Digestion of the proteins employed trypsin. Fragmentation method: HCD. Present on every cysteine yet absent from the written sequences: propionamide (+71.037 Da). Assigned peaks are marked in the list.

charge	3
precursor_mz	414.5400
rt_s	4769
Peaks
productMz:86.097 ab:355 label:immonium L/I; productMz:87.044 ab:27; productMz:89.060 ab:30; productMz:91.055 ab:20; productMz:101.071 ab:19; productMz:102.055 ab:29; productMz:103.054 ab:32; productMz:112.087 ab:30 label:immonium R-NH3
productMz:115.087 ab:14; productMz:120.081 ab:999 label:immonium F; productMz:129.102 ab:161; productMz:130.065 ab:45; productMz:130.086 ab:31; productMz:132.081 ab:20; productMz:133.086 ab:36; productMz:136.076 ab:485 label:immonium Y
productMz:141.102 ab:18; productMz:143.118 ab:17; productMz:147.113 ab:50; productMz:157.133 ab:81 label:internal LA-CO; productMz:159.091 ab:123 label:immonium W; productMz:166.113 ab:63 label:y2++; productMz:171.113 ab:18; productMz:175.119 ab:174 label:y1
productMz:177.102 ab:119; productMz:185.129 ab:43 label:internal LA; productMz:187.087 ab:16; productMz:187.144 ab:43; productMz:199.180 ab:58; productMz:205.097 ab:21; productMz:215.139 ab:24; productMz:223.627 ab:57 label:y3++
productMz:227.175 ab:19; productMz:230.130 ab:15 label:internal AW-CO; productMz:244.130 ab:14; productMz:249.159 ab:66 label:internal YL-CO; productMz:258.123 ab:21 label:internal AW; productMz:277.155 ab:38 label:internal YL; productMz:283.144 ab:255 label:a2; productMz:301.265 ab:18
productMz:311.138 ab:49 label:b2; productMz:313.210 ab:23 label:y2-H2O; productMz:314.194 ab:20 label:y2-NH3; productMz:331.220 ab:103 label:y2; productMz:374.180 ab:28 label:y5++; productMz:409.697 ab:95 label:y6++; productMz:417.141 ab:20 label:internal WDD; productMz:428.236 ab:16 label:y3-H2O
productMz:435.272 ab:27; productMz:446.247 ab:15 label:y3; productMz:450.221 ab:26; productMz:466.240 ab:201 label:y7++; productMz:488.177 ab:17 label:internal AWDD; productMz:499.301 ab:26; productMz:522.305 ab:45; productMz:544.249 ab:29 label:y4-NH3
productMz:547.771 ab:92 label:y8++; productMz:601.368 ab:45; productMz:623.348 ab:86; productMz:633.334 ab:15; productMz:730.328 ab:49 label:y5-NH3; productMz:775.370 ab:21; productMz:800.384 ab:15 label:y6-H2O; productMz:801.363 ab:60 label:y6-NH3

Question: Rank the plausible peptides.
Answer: FYLAWDDRR
Confidence: 99%
Alternative assignments: nothing close